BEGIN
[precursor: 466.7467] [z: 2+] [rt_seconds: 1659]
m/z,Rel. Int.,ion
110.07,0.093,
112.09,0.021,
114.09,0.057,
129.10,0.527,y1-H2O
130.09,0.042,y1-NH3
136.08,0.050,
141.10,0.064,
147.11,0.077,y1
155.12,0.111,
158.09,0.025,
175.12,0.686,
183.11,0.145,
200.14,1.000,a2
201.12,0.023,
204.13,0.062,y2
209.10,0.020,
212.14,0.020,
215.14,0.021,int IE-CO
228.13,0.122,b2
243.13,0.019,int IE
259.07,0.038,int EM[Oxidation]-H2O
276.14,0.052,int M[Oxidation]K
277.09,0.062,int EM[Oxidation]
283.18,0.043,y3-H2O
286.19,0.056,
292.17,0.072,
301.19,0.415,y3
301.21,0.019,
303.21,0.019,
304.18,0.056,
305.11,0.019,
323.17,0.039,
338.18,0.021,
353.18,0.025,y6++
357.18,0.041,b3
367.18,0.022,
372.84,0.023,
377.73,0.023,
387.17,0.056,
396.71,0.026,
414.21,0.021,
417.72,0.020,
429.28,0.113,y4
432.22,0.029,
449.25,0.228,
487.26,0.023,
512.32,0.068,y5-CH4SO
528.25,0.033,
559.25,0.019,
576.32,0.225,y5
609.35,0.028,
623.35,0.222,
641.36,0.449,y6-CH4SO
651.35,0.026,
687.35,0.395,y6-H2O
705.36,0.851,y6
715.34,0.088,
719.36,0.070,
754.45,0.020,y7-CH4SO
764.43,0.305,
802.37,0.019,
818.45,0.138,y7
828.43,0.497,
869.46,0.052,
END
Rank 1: NIEM[Oxidation]KPGK [0.99]
Modified residues: oxidation on M4 | Elemental formula: C39H69N11O13S | Bonds covered: 7 of 7 | Precursor neutral mass: 931.479 Da | Peptide ends: one end was not made by the enzyme

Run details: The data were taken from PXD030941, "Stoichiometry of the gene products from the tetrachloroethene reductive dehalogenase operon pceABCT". Cleavage enzyme: trypsin. The instrument was Orbitrap Exploris 480.